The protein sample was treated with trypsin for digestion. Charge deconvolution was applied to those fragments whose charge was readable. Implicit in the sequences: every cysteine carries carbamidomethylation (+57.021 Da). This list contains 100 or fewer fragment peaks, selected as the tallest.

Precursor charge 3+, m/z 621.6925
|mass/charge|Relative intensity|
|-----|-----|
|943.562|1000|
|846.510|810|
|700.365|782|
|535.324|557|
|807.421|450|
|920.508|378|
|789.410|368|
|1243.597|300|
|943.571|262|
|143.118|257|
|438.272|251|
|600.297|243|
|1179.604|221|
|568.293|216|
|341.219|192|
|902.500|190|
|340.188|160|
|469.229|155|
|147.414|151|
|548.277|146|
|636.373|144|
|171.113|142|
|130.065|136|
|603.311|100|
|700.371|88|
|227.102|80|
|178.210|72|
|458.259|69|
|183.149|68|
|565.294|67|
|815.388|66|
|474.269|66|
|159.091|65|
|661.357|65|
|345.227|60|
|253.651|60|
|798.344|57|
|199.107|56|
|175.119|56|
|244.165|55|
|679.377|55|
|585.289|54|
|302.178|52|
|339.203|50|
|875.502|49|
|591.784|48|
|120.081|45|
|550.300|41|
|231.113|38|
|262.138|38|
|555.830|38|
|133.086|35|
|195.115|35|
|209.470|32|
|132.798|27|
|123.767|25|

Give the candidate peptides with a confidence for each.
QPLPEIELPPITPPPPK (confidence 0.99)

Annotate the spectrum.
244.17 is y2, 341.22 is y3, 171.11 is y3++, 438.27 is y4, 535.32 is y5, 636.37 is y6, 846.51 is y8, 943.56 is y9, 339.20 is b3, 565.29 is b5, 807.42 is b7, 920.51 is b8, 548.28 is b5-NH3, 661.36 is b6-NH3, 789.41 is b7-H2O, 902.50 is b8-H2O, 195.12 is internal PP, 199.11 is internal TP, 227.10 is internal PE, 340.19 is internal LPE, 469.23 is internal PEIE

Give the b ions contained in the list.
b3, b5, b7 and b8.

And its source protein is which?
phosphatidate phosphatase (LOC113496963, A0A7E5VVL8, Trichoplusia ni), residues 966 to 982.

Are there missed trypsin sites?
The peptide contains none.

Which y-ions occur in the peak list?
y2, y3, y4, y5, y6, y8 and y9.